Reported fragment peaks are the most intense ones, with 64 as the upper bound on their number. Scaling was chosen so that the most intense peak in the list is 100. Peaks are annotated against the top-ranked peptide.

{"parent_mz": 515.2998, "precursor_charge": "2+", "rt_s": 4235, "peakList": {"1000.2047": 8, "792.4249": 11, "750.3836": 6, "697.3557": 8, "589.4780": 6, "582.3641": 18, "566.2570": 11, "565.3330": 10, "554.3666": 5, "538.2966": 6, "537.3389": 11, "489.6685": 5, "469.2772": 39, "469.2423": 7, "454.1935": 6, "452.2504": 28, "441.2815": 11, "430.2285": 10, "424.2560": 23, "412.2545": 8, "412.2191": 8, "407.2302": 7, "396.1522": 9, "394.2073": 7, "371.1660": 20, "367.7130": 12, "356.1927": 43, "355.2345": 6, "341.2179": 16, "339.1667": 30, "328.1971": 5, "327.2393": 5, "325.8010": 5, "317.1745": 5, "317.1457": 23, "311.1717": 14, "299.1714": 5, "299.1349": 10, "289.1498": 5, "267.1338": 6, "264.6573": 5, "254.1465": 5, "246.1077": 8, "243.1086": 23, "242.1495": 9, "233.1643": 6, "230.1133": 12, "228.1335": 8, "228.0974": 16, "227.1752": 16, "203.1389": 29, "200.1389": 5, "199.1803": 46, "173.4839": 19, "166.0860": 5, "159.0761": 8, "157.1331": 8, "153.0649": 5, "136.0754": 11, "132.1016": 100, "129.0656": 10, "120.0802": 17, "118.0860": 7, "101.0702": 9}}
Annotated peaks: 132.1016 is y1, 203.1389 is y2, 227.1752 is b2, 341.2179 is b3, 412.2545 is b4, 469.2772 is b5, 582.3641 is b6, 242.1495 is y3-H2O, 430.2285 is y5-H2O, 452.2504 is b5-NH3, 565.3330 is b6-NH3, 199.1803 is a2, 441.2815 is a5, 554.3666 is a6, 228.0974 is int STG-H2O, 230.1133 is int TGA, 243.1086 is int NAG, 246.1077 is int STG, 299.1714 is int LNA, 317.1457 is int STGA, 356.1927 is int LNAG
Candidate sequences: {"ILNAGLSTGAL": 0.99}
PTMs: none
Calculated monoisotopic mass: 1028.5866 Da
Source protein: Cadherin-11 (CDH11, P55287)
Location: 610-620
Species: Homo sapiens
Precursor neutral mass: 1028.585 Da
Residues the ladder does not order: S7-G9

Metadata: Sample from Homo sapiens. Sample details: run type: fraction series; strain: SK-N-MC expressing HLA-A*02:01; material: cells; health: Ewing sarcoma; treatment: untreated; extract: HLA class I peptides (bb7.2 immunoprecipitation); fraction: 10. A protease was not used on the sample before the peptides were measured. MS/MS acquired on Orbitrap Fusion.